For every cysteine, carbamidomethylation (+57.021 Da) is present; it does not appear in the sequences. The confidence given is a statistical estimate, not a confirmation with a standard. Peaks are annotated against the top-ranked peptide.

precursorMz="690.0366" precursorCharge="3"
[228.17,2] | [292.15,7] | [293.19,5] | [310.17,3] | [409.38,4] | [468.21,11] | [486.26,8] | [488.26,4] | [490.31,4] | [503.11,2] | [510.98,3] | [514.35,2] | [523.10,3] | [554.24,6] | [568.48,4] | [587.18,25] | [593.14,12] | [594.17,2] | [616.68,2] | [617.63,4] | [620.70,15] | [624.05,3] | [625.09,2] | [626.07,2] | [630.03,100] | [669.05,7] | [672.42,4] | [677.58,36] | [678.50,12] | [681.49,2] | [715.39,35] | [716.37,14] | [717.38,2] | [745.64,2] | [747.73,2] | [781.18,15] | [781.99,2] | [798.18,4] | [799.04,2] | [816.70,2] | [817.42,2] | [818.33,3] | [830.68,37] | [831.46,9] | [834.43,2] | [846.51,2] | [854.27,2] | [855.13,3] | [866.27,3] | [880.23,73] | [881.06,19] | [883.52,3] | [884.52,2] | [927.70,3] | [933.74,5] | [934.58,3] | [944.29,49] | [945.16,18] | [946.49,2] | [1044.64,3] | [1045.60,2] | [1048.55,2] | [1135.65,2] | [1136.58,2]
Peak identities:
310.17  y2
409.38  y3
933.74  y8
593.14  y10 2+
677.58  y12 2+
927.70  y17 2+
715.39  b7
883.52  b9
510.98  b10 2+
1135.65  b11
568.48  b11 2+
745.64  b14 2+
781.18  b15 2+
830.68  b16 2+
880.23  b17 2+
587.18  b17 3+
944.29  b18 2+
630.03  b18 3+
716.37  b7 isotope
884.52  b9 isotope
934.58  y8 isotope
1136.58  b11 isotope
Proposed peptide: LTAGRTDPAHDVRVAVVQY, probability 0.99
Mods: none
Monoisotopic mass: 2067.0861 Da
Backbone bonds with an ion: 10 of 18
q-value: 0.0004
Precursor neutral mass: 2067.088 Da
Order not fixed by the main ion series: L1-T2, A3-D7, P8-A9, V12-V14

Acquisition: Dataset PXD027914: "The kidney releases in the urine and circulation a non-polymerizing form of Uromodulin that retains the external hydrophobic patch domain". Sample organism: Homo sapiens. Sample details: method: Orbitrap Fusion Lumos, chymotrypsin digest, CID. Proteolysis was carried out with chymotrypsin. These are CID spectra. Fragment tolerance: 0.5 m/z.